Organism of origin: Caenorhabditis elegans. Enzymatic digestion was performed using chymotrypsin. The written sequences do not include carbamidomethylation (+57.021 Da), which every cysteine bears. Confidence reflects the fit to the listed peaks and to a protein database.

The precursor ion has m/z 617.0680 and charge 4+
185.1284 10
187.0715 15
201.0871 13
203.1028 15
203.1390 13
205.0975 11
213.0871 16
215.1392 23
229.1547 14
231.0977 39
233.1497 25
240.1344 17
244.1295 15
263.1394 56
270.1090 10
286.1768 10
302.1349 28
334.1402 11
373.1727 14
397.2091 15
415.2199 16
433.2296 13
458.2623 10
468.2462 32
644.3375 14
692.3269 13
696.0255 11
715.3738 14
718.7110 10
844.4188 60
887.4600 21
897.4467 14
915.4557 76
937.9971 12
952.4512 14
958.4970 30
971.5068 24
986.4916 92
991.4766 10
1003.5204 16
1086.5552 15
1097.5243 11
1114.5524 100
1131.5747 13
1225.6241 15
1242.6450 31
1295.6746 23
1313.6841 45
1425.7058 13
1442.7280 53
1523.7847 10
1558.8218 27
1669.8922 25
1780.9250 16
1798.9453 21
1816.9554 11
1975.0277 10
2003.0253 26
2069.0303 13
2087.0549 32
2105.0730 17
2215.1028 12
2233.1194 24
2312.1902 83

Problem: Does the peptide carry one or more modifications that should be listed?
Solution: The answer is no.

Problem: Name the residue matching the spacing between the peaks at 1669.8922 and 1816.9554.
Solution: gap=147.0632; residue=phenylalanine (F); residue mass=147.0684

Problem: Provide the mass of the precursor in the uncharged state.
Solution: That works out to 2464.243 Da: (m/z − 1.00728) × 4.

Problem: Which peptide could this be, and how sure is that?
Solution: KTREEAEAAQKAEVKFGETELT - 99%

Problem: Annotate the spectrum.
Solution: 1114.5524 -> b10 | 986.4916 -> b9 | 915.4557 -> b8 | 844.4188 -> b7 | 1442.7280 -> b13 | 1313.6841 -> b12 | 231.0977 -> int(ET) | 2087.0549 -> b19-NH3 | 1242.6450 -> b11 | 958.4970 -> a9 | 2003.0253 -> b18 | 1669.8922 -> b15 | 233.1497 -> y2 | 2233.1194 -> b20 | 215.1392 -> y2-H2O | 1295.6746 -> b12-H2O | 1798.9453 -> b16-H2O | 887.4600 -> a8 | 213.0871 -> int(ET-H2O) | 203.1028 -> int(ET-CO) | 1086.5552 -> a10 | 187.0715 -> int(GE) | 1225.6241 -> b11-NH3 | 644.3375 -> b5 | 897.4467 -> b8-H2O | 715.3738 -> b6 | 201.0871 -> int(EA) | 1425.7058 -> b13-NH3 | 2215.1028 -> b20-H2O | 1816.9554 -> b16 | 205.0975 -> int(FG) | 1097.5243 -> b10-NH3 | 334.1402 -> int(FGE) | 1523.7847 -> b14-H2O | 1975.0277 -> a18

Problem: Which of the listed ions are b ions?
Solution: b5, b6, b7, b8, b9, b10, b11, b12, b13, b15, b16, b18 and b20.